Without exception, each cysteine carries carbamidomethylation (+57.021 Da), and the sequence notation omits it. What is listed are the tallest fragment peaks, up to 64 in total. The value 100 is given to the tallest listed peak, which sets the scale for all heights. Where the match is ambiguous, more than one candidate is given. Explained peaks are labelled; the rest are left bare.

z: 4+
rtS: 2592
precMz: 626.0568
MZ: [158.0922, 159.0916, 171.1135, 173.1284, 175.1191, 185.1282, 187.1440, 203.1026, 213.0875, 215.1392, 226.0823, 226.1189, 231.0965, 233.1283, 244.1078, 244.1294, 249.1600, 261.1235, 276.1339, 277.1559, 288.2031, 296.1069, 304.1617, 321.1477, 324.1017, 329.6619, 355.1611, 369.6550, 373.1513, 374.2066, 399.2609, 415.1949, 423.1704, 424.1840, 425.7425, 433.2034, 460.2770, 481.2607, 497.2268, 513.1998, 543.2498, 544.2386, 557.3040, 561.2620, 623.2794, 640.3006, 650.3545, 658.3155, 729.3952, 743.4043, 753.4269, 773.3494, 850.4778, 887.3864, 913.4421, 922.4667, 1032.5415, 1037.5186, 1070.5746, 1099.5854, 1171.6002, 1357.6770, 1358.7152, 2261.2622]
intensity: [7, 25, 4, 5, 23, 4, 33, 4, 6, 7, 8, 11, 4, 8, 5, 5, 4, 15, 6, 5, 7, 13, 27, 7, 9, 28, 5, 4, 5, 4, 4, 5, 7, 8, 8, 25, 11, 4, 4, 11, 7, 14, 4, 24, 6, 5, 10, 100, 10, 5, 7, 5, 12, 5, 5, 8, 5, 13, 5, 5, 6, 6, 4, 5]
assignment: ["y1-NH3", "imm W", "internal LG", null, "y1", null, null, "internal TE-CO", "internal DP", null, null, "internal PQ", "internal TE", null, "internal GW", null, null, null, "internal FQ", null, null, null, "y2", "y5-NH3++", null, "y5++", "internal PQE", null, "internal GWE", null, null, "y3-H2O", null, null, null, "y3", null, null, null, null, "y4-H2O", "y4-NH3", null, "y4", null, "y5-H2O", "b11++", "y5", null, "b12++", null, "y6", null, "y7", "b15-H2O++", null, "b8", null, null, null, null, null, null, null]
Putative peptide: KTEEFQLRPLGWENDPQEER (very high, 99%)
Molecular formula: C109H165N31O37; Bond coverage: 10 of 19; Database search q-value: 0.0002; Taxon: Madurella mycetomatis; Observed mass: 2500.198 Da; Residues the ladder does not order: K1-R8, P9-G11

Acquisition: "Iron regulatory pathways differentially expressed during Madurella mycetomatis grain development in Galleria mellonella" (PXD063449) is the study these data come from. Sample source (organism): Madurella mycetomatis. Experimental condition: strain: MM55; material: mycelia; treatment: iron limitation; time: 7 days; medium: iron-deplete yeast nitrogen base with glucose and glutamine, pH 6.5; extract: SDS lysate, FASP tryptic digest. The proteins had been digested by trypsin. Recorded with HCD fragmentation (instrument: Q Exactive).